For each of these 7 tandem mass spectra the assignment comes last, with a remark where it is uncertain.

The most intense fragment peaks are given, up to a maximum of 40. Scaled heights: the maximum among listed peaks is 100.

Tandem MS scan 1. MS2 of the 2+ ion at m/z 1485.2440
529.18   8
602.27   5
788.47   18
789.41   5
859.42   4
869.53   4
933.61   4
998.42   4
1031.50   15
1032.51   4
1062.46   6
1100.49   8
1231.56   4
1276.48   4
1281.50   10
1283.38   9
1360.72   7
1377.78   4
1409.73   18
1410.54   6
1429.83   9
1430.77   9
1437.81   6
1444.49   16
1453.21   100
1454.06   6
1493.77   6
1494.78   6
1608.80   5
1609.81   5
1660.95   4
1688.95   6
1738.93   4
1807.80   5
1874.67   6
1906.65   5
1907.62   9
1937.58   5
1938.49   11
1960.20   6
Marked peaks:
ion	m/z
b5	788.47
b8	1031.50
y5	529.18
b11	1360.72
y14 13C	1494.78
y14	1493.77
y10	1062.46
b3	602.27
b15	1807.80
b5 13C	789.41
y15 13C	1609.81
y15	1608.80
y16^2	869.53
b8 13C	1032.51
b6	859.42
b10	1231.56
b14	1660.95
y9	933.61
First choice: [TMTpro]-LALADAGDTVEDANFVEAM[Oxidation]ADAGILR selected as M+1 - 85%
PTMs: a TMTpro tag on the N-terminus and oxidation on M19
Backbone bonds with an ion: 12 of 25
Protein's organism: Mus musculus

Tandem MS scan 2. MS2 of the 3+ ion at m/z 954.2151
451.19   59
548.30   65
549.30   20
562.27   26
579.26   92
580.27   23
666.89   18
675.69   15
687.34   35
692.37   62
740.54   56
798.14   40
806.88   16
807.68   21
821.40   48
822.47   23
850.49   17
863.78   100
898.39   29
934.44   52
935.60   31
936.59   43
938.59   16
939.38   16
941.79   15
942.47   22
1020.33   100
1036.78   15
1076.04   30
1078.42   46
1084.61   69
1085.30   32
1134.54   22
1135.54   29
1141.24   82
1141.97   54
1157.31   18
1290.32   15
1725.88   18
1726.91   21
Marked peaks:
ion	m/z
b14^2	863.78
b17^2	1020.33
y2	579.26
b19^2	1141.24
b18^2	1084.61
y3	692.37
y1	451.19
b12-H2O^2	740.54
y5	934.44
y4	821.40
b4	687.34
y5 13C	935.60
b8	1135.54
b15-H2O^2 or b15-NH3^2	898.39
y2-NH3	562.27
y2 13C	580.27
y7	1134.54
b14 13C	1726.91
b14	1725.88
b11-H2O^2	666.89
b5	850.49
y15-NH3^2 or y15-H2O^2	939.38
b13^2	806.88
b11^2	675.69
First choice: [TMTpro]-VIAVYDLGGGTFDISILEIQK[TMTpro] selected as M+1 - 90%
PTMs: a TMTpro tag on the N-terminus and a TMTpro tag on K21
Backbone bonds with an ion: 11 of 20
Protein's organism: Mus musculus

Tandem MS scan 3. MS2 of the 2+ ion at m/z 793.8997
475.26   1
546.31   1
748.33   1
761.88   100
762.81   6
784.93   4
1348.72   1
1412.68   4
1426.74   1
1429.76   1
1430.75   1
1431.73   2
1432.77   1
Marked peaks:
ion	m/z
b13	1412.68
precursor-H2O^2	784.93
b2	475.26
b3	546.31
First choice: [TMTpro]-GLAM[Oxidation]GGAGGASFDR - 60%

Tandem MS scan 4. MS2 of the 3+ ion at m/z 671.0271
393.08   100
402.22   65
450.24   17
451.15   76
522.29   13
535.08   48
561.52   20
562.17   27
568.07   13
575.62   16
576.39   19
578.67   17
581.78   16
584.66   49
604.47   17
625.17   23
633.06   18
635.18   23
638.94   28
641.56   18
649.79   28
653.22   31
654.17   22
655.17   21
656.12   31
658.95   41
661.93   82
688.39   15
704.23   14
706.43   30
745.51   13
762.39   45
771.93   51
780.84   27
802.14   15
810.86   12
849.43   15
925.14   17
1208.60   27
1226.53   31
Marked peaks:
ion	m/z
y1	451.15
y5^2	402.22
b13-H2O^2	771.93
b5	762.39
b10^2	653.22
y4	706.43
b13^2	780.84
b9	1208.60
b3	562.17
y9^2	625.17
y8^2	581.78
b6	849.43
y4-H2O	688.39
b12^2	745.51
y2	522.29
First choice: [TMTpro]-GEATVSFD[Dehydrated]DPPSAK[TMTpro] - 40%; [TMTpro]-GEATVSFDD[Dehydrated]PPSAK[TMTpro] - 40%
These differ only in where the modification sits.

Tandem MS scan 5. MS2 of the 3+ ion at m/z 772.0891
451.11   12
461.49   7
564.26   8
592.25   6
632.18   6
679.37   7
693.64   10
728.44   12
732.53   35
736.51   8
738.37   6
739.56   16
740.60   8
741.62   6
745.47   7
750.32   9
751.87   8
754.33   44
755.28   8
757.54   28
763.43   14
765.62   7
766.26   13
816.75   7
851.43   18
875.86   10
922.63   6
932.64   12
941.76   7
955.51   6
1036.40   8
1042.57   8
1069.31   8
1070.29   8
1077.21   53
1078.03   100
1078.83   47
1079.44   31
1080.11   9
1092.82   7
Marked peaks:
ion	m/z
y11^2 or b11^2	732.53
y5 or b5	851.43
precursor-H2O^3	766.26
y1	451.11
b15^2	932.64
b14^2	875.86
y4	750.32
y2	564.26
b4	738.37
b6	922.63
First choice: [TMTpro]-TQGFLALFSGDTGEIK[TMTpro] + a sodium ion in place of a proton (+21.982 Da) (site open) - 40%

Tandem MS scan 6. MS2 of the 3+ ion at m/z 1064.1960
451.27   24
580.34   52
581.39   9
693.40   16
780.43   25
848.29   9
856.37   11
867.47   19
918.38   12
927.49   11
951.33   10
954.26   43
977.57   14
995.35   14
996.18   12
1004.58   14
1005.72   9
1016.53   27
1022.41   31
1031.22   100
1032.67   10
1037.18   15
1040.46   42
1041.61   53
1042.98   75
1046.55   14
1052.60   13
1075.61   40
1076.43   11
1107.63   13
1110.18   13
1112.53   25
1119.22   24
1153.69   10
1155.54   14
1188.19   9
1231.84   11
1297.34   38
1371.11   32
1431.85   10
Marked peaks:
ion	m/z
y7	1041.61
y2	580.34
y8	1112.53
y4	780.43
y1	451.27
y5	867.47
y3	693.40
b12^2	918.38
y2 13C	581.39
First choice: [+304.2071]-LC[+71.0371]YVALDFEQ[+0.9840]EM[+15.9949]ATAASSSSLEK[+304.2071] selected as M+1 - 80%; [+304.2071]-LC[+71.0371]YVALDFEQEM[+15.9949]ATAASSSSLEK[+304.2071] selected as M+2 - 10%
Either deamidation, or the instrument picked a heavier isotope.

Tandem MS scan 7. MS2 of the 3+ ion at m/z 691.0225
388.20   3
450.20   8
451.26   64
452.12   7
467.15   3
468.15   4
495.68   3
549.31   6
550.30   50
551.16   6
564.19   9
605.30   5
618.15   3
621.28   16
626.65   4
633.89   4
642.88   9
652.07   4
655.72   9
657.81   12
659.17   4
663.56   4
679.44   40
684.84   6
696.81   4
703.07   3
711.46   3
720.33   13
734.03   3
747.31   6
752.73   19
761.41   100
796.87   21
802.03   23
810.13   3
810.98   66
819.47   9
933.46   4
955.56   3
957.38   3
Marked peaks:
ion	m/z
b10^2	761.41
b11^2	810.98
y1	451.26
y2	550.30
y3	679.44
b10-H2O^2 or b10-NH3^2	752.73
b8^2	621.28
b7^2	564.19
b4	819.47
y1 13C	452.12
y2 13C	551.16
b2	605.30
b5	933.46
b1	468.15
b9^2	696.81
y10^2	734.03
b6^2	495.68
First choice: [+304.2071]-YHTINGHNC[+47.9847]EVK[+304.2071] - 40%

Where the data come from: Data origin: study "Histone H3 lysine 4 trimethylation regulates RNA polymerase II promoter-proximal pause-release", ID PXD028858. The analysed material came from Mus musculus. Cell lysates immunoprecipitated with anti-RNAPII (8WG16) or IgG, on-bead trypsin/LysC digestion, TMTpro labelling, pooled, high-pH reversed-phase fractionation into 4 fractions plus unfractionated; nanoAcquity LC on Orbitrap Fusion Lumos. The digest was prepared with trypsin. Fragmentation was carried out by CID, with Orbitrap Fusion Lumos as the instrument. Fragment masses are of low resolution, good to about 0.5 m/z.